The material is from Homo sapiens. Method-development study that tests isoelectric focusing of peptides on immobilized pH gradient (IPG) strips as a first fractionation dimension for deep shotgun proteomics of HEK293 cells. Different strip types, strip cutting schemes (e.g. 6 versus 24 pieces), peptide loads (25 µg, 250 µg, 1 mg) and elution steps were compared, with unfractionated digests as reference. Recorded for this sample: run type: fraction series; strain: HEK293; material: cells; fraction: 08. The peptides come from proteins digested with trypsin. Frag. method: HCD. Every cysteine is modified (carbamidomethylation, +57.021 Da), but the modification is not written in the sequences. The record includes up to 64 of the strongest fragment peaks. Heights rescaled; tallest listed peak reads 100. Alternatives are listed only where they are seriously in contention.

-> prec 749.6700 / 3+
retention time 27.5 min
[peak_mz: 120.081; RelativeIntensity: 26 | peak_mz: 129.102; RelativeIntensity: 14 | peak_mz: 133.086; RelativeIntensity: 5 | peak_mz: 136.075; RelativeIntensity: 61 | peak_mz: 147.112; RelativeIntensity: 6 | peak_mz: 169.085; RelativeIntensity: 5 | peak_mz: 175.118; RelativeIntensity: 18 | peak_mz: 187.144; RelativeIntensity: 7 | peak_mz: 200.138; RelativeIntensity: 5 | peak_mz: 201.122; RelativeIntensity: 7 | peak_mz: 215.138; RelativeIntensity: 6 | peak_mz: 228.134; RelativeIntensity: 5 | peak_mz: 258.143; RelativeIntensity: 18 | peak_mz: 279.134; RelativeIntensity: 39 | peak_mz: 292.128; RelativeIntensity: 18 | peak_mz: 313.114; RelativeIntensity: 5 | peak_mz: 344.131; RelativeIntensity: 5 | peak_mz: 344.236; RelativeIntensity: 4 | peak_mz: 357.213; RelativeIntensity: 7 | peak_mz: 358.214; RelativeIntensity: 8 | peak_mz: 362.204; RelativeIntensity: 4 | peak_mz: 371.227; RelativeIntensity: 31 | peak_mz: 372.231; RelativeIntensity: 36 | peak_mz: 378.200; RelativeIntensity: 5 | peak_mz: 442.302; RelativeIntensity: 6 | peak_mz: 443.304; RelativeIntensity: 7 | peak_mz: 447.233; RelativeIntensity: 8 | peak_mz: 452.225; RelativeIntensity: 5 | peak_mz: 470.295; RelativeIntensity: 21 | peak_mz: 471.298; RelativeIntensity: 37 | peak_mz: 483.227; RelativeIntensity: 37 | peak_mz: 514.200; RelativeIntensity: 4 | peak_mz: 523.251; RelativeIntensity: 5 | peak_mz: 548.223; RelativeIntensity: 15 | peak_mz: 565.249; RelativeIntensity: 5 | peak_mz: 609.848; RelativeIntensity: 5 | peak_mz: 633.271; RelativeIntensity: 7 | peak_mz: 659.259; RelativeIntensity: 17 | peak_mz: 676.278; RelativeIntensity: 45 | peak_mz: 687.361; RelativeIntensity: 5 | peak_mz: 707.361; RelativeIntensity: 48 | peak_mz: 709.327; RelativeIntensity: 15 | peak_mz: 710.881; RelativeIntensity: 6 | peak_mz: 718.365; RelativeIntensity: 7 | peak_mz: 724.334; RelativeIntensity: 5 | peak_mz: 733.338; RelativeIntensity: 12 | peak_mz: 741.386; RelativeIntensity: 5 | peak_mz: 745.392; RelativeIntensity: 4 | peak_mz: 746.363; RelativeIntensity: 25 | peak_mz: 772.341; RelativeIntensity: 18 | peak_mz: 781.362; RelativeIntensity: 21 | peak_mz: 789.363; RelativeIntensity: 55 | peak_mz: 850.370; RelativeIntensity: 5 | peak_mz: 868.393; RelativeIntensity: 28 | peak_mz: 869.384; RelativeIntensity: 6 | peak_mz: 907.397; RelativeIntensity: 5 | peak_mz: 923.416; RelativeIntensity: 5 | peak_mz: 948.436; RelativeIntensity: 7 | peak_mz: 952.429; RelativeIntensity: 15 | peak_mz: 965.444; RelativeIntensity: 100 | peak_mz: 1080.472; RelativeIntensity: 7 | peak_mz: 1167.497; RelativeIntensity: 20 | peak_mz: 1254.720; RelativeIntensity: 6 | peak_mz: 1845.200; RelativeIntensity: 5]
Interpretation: (+43.01)-HYGFQLYQSDPSGNYGGWK (99%)
Modifications: carbamylation on the N-terminus | Chemical formula: C103H135N27O31 | Bond coverage: 12 of 18 | Residues the ladder does not order: H1-Y2, G3-F4, S9-D10, N14-Y15, G16-W18
Peak identities: 965.444 [y9]; 136.075 [Imm-Y]; 789.363 [b6]; 676.278 [b5]; 483.227 [y9 2+]; 868.393 [y8]; 120.081 [Imm-F]; 781.362 [y7]; 1167.497 [y11]; 772.341 [b6-NH3]; 292.128 [YQ internal]; 659.259 [b5-NH3]; 952.429 [b7]; 548.223 [b4]; 129.102 [y1-H2O]; 447.233 [y4]; 1080.472 [b8]; 633.271 [b10-NH3 2+]; 147.112 [y1]; 850.370 [y8-H2O]; 724.334 [y6]; 344.131 [b2]